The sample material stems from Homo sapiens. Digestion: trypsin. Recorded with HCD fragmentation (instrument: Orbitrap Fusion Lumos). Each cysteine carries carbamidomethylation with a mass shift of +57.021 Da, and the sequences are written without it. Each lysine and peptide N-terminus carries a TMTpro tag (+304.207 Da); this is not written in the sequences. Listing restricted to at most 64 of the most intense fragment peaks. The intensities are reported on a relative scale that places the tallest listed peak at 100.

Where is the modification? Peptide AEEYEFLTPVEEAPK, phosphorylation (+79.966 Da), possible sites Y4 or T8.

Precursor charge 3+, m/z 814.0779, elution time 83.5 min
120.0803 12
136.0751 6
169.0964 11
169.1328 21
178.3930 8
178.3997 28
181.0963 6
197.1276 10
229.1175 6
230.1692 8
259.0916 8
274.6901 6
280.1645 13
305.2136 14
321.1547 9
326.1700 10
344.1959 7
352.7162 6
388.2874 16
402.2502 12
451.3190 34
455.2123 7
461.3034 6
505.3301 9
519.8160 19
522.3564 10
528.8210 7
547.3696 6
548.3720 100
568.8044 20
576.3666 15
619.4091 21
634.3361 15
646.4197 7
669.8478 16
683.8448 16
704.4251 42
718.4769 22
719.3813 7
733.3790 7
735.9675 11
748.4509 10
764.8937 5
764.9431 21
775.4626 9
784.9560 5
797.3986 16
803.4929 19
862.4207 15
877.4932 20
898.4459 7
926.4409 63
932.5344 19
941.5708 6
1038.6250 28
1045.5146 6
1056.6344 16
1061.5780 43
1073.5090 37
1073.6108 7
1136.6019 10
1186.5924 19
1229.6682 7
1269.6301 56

The modification resides on T8; written in full, AEEYEFLT[+79.9663]PVEEAPK. With the modification on T8 there is a fit to b5 at 926.4409, b6 at 1073.5090 and b7 at 1186.5924; with it on Y4 there is not.

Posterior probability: 0.99
What each peak is: 120.0803 = imm. F, 136.0751 = imm. Y, 274.6901 = y2^2+, 305.2136 = tag ion, 326.1700 = int(PVE), 451.3190 = y1, 455.2123 = int(PVEE), 548.3720 = y2, 619.4091 = y3, 634.3361 = b3, 748.4509 = y4, 797.3986 = b4, 877.4932 = y5, 898.4459 = a5, 926.4409 = b5, 1045.5146 = a6, 1073.5090 = b6, 1073.6108 = y7, 1186.5924 = b7, 1269.6301 = b8-H3PO4